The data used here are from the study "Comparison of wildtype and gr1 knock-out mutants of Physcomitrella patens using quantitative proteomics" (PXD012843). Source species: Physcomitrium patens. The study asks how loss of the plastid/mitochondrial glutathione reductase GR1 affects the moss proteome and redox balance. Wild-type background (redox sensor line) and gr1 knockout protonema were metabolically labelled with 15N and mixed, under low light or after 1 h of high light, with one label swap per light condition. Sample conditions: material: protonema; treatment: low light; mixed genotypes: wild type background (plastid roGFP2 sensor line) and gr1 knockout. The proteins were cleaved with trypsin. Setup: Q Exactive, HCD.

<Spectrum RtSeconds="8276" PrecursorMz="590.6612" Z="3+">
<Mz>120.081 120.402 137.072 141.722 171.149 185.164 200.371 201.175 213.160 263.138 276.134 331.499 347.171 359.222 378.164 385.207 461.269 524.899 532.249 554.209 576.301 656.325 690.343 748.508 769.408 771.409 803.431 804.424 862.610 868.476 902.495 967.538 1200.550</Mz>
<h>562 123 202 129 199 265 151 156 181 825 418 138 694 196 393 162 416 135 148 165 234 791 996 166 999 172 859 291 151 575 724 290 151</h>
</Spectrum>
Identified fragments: internal IV-CO (185.164), internal IV (213.160), b7++ (385.207), y5 (461.269), y6 (576.301), b6 (656.325), y7 (690.343), b7 (769.408), y8 (803.431), b8 (868.476), y9 (902.495), b9 (967.538)
Candidate: KDSPLDIVVINDTGGVK
Estimated confidence: fairly confident, 90%
Competing matches: none
Molecular formula: C77H132N20O27
Calculated mass: 1768.9571 Da
Matched intensity: 54%
Bonds covered: 7 of 16
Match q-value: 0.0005
Observed mass: 1768.962 Da